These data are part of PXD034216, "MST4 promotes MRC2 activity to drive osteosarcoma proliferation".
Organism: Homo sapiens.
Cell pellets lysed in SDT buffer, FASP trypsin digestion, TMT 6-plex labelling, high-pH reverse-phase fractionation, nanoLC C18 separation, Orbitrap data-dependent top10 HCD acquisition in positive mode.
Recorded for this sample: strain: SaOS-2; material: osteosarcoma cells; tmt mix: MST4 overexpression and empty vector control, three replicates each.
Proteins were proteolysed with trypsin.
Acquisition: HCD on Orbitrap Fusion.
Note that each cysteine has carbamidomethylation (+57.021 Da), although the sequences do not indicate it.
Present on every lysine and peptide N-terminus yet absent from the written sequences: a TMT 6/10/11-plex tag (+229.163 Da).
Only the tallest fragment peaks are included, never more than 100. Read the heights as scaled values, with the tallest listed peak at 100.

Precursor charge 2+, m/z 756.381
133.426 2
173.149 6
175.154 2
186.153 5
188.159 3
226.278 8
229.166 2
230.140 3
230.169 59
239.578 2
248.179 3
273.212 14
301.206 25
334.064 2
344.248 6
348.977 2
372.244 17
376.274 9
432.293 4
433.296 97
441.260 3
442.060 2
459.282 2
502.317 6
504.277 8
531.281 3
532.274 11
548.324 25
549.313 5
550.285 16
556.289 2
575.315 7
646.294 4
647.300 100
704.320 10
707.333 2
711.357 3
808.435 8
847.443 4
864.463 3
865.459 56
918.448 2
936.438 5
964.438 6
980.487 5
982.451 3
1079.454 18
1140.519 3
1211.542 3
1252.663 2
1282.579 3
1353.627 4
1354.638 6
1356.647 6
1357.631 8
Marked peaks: 230.169: tag ion, 273.212: a1, 301.206: b1, 344.248: a2, 372.244: b2, 376.274: y1, 433.296: y2, 504.277: a3, 532.274: b3, 548.324: y3, 647.300: b4, 704.320: b5, 808.435: y5, 847.443: y6-H2O, 865.459: y6, 936.438: a7, 964.438: b7, 980.487: y7, 1079.454: b8, 1140.519: y8, 1211.542: y9
Peptide call: AACN[Deamidated]GPYDGK (0.99)
Modified residues: deamidation on N4; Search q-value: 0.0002; Residues the ladder does not order: P6-Y7